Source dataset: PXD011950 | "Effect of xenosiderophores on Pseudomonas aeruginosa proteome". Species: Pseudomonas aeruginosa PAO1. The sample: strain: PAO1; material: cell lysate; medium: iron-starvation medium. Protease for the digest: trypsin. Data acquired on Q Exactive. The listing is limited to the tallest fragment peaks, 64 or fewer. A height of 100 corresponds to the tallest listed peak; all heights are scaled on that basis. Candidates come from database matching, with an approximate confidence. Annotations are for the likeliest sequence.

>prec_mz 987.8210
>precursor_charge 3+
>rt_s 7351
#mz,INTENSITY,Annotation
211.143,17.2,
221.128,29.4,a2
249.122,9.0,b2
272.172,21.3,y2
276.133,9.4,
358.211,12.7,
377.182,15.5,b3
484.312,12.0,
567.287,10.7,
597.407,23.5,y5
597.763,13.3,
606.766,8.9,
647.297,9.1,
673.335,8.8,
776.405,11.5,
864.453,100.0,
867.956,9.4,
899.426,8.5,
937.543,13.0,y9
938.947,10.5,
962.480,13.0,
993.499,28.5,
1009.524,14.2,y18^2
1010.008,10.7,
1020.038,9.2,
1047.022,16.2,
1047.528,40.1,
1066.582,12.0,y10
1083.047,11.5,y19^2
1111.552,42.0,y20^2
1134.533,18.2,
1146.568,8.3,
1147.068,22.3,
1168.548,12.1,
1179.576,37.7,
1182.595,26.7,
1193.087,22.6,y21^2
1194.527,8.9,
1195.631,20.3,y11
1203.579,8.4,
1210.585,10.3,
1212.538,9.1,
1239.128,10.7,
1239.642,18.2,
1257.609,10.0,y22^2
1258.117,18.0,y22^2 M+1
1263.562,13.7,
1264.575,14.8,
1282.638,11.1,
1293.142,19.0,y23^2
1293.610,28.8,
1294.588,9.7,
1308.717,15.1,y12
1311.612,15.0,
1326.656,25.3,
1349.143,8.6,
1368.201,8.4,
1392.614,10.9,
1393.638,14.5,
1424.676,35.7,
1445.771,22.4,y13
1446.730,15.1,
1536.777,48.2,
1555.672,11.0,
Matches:
#1 TFQAEYGFSDEQLHIEEGPADVLIPR, probability 0.90
Elemental formula: C133H197N33O44
Monoisotopic mass: 2960.4192 Da
Mass error: +7.4 ppm
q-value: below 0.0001
Order taken from the database: T1-F2, S9-L13, G18-D21, V22-I24, P25-R26
Looks chimeric with: VDPTVSHC(cam)TQSVLPIFWEPSIYQTR [z=3] - y4 567.287, y7 864.453, y8 993.499, y9 1179.576, b13 1424.676, y12 1536.777